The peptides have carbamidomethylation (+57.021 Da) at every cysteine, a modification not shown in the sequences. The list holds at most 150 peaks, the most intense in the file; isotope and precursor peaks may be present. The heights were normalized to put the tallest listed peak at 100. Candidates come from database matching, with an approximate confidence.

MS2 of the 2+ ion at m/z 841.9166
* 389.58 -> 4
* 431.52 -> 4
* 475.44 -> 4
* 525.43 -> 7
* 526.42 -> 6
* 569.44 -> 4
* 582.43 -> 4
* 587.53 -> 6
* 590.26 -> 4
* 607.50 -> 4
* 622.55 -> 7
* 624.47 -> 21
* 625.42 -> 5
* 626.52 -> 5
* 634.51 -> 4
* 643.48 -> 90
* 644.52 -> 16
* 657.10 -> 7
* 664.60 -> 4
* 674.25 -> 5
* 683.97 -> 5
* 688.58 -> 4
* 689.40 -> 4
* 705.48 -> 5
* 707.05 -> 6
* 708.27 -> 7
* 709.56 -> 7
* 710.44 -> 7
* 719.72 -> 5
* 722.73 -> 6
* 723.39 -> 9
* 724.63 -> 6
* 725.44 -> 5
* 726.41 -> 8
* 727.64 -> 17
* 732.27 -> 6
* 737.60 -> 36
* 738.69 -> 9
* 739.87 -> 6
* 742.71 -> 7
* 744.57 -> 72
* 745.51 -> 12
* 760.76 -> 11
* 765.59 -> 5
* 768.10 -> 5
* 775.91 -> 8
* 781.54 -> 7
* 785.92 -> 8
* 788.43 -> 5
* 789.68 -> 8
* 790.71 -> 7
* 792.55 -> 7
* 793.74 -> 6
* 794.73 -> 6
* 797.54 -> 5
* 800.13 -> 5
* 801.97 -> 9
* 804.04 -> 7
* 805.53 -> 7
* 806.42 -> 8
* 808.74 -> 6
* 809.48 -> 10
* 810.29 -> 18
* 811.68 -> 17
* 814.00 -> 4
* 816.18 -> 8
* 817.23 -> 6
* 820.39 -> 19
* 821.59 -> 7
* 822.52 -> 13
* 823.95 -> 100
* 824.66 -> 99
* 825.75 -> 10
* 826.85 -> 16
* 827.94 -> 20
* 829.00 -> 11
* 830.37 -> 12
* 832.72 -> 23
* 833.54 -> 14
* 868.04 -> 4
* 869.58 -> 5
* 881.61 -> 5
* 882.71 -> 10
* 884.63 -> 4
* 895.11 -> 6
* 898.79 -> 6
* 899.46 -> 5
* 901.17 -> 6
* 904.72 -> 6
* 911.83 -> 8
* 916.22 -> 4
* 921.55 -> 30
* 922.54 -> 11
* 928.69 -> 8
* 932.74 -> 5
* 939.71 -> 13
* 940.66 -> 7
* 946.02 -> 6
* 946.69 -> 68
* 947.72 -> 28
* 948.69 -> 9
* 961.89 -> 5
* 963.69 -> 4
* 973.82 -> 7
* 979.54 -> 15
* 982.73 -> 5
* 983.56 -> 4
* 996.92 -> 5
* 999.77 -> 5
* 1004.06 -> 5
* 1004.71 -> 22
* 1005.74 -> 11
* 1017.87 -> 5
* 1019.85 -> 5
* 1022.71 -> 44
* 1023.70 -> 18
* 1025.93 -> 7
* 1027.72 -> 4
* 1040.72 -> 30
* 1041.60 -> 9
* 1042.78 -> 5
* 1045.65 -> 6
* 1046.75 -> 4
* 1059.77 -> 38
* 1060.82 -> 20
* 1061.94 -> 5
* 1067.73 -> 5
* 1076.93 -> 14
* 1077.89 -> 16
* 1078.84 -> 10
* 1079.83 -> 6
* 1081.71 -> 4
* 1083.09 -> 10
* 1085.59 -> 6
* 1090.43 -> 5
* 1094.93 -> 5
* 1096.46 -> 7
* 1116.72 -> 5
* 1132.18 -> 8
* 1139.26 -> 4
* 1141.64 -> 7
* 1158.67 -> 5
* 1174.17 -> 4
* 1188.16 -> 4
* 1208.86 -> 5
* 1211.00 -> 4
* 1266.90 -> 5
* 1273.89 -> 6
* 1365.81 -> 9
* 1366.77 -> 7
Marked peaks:
431.52: y4
643.48: y6 +PD
744.57: y7 +T
946.69: y9 +TT
1059.77: y10 +L
1273.89: y12 +DV
525.43: b4
624.47: b5 +V
737.60: b6 +L
939.71: b8 +TT
1040.72: b9 +T
1365.81: b12 +PDL
626.52: y6-NH3
928.69: y9-H2O
921.55: b8-H2O
1022.71: b9-H2O
709.56: a6
644.52: y6 isotope
738.69: b6 isotope
745.51: y7 isotope
922.54: b8-H2O isotope
940.66: b8 isotope
947.72: y9 isotope
1023.70: b9-H2O isotope
1041.60: b9 isotope
1060.82: y10 isotope
1366.77: b12 isotope
Best hit: DFFDVLTTTPDLNGK
Confidence in the match: confident, 99%
Close rivals: nothing close
Modifications: none | Chemical formula: C76H115N17O26 | Monoisotopic mass: 1681.8199 Da | Mass error: -0.8 ppm | Explained intensity: 37% | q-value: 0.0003

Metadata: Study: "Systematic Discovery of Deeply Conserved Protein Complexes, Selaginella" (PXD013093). Biological source: Selaginella moellendorffii. Protein digestion was performed with trypsin. Acquisition was done on Orbitrap Fusion Lumos. Fragment tolerance: 0.5 m/z.